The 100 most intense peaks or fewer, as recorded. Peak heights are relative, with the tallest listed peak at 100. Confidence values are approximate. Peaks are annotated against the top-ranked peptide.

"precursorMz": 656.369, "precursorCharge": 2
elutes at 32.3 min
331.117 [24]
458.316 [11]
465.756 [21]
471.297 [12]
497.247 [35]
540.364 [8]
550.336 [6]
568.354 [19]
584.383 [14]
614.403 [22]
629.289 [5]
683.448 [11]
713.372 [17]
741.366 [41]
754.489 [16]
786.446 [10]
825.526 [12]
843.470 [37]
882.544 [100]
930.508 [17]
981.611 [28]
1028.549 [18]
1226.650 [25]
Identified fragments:
882.544 → y10
981.611 → y11
754.489 → y8
584.383 → y6
471.297 → y5
825.526 → y9
683.448 → y7
629.289 → b8
Assignment: DGSAVGAAVLGVPAK
Confidence: firm
Modifications: none | Molecular formula: C57H98N16O19 | Calculated mass: 1310.7194 Da | Matched intensity: 39% | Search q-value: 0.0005 | Measured neutral mass: 1310.723 Da | Order not shown by the fragments: D1-A4, G11-K15

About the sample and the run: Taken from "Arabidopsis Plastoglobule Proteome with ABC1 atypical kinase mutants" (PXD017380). Sample: Arabidopsis thaliana. Cleaved with trypsin. Measurements were performed with Q Exactive as the instrument.